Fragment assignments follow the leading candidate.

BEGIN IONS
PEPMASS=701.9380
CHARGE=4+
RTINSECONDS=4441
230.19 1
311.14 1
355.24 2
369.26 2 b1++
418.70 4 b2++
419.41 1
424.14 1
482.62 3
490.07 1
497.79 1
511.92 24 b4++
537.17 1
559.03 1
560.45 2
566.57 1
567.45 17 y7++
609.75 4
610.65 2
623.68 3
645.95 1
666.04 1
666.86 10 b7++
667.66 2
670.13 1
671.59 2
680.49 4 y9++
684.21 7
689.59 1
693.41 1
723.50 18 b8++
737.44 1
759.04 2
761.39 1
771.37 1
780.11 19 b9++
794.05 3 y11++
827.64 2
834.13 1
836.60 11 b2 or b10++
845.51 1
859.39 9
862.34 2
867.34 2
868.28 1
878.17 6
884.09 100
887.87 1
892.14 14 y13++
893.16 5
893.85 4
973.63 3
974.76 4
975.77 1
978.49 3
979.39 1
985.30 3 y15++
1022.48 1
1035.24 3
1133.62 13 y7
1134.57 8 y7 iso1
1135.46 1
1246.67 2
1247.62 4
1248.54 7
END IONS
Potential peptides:
#1 (+304.21)-K(+304.21)VGEPVNLLIPFQGK(+304.21)PR, 99%
Modified residues: a TMTpro tag on the N-terminus, a TMTpro tag on K1 and a TMTpro tag on K15 | Elemental formula: C112[13C]21H221N27[15N]6O31 | Cleavages seen: 8 of 16 | Organism: Homo sapiens | Stretches of unproven order: G3-E4, P5-V6, P11-R17

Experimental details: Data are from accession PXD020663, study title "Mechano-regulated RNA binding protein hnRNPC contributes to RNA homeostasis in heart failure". Species sampled: Homo sapiens. The protease used was trypsin. Tandem mass spectra were obtained on Orbitrap Fusion Lumos by means of CID fragmentation. Expect fragment mass errors of up to 0.5 m/z.